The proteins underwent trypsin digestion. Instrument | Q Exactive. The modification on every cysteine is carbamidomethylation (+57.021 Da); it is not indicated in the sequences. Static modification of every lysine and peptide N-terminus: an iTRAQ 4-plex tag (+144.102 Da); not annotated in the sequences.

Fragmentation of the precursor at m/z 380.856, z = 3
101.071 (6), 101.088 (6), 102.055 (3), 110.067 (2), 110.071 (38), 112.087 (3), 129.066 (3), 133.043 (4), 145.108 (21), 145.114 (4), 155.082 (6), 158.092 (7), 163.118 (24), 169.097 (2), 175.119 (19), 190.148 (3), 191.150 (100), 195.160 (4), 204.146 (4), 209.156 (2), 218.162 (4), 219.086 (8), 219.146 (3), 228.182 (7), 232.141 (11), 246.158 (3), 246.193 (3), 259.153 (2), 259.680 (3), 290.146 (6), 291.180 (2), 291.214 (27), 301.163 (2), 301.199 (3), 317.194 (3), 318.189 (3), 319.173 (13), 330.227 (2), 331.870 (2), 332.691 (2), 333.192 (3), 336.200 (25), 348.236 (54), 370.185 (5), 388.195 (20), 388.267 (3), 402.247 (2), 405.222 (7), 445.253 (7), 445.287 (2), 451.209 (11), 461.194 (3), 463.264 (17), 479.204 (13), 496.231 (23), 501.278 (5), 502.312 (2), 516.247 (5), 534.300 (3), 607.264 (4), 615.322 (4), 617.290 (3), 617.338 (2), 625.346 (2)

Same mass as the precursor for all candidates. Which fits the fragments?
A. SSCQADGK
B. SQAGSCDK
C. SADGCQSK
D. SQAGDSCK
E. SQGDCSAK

Option A.

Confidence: 0.99
Fragment annotation:
- imm(Q), 101.071
- imm(C(cam)), 133.043
- intact tag, 145.108
- a1, 204.146
- b1, 232.141
- a2, 291.180
- y1, 291.214
- b2-18, 301.163
- b2, 319.173
- y2-18, 330.227
- y2, 348.236
- y3-18, 445.253
- a3, 451.209
- b3-18, 461.194
- y3, 463.264
- b3, 479.204
- y4, 534.300
- b4, 607.264